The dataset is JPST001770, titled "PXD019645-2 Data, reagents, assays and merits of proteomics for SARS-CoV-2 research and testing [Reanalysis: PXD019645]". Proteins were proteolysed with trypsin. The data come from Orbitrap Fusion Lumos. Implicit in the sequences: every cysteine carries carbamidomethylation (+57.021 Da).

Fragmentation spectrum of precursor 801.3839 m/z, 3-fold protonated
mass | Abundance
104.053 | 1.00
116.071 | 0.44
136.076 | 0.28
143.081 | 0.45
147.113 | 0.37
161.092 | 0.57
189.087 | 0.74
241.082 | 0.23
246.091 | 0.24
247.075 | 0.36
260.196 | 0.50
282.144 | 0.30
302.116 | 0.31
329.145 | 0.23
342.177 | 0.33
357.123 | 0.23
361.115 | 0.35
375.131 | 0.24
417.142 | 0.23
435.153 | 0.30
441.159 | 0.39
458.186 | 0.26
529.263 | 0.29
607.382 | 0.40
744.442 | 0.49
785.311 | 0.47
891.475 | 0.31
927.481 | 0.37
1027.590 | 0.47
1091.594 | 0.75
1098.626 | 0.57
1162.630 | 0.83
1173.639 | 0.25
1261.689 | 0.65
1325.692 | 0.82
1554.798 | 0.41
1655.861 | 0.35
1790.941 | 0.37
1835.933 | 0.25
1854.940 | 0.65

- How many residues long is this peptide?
  The peptide is 21 residues long.

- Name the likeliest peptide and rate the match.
  STMDNPTTTQYASLM(+15.99)HSFILK
Conf.: confident

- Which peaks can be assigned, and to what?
  Imm-M (104.053); Imm-Y (136.076); y1 (147.113); a2 (161.092); b2 (189.087); MD internal (247.075); y2 (260.196); b3-H2O (302.116); MDN internal (361.115); b4-H2O (417.142); b4 (435.153); PTTTQ internal (529.263); y5 (607.382); y6 (744.442); y7 (891.475); y16²⁺ (927.481); y9-CH4SO (1027.590); y9 (1091.594); y10-CH4SO (1098.626); y10 (1162.630); y11-CH4SO (1261.689); y11 (1325.692); y13 (1554.798); y16-H2O (1835.933)

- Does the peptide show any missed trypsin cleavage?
  Count: 0.